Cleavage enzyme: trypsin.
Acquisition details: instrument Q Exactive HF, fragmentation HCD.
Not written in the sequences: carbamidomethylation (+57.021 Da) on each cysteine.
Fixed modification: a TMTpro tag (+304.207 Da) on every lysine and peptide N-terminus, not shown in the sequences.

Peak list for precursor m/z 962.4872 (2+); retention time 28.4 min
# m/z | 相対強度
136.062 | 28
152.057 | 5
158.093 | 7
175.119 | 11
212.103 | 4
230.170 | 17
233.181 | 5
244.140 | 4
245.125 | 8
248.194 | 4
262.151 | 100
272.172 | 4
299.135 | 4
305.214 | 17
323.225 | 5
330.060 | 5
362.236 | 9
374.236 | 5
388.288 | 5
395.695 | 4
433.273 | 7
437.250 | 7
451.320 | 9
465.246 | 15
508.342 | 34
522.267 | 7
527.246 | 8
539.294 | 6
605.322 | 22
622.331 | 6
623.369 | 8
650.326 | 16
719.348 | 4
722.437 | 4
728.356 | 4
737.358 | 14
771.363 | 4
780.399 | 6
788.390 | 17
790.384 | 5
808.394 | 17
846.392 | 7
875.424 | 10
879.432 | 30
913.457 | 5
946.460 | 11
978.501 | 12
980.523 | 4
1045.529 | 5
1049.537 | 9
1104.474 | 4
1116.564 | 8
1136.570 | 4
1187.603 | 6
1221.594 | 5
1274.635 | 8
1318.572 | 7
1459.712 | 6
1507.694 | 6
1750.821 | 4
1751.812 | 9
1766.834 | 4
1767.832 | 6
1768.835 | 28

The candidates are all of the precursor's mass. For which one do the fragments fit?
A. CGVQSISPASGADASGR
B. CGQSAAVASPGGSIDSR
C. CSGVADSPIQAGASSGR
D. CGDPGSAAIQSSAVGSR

Best fit: B

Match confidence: 0.90
What each peak is:
  158.093 y1-NH3
  175.119 y1
  212.103 int(PGG)
  244.140 y2-H2O
  245.125 y2-NH3
  262.151 y2
  299.135 int(SPGG)
  305.214 whole tag
  437.250 a1
  465.246 b1
  522.267 b2
  527.246 int(PGGSID)
  622.331 a3
  650.326 b3
  719.348 b4-H2O
  737.358 b4
  771.363 y8-NH3
  780.399 a5
  788.390 y8
  790.384 b5-H2O
  808.394 b5
  875.424 y9
  879.432 b6
  946.460 y10
  978.501 b7
  1045.529 y11
  1049.537 b8
  1116.564 y12
  1136.570 b9
  1187.603 y13
  1274.635 y14
  1459.712 y16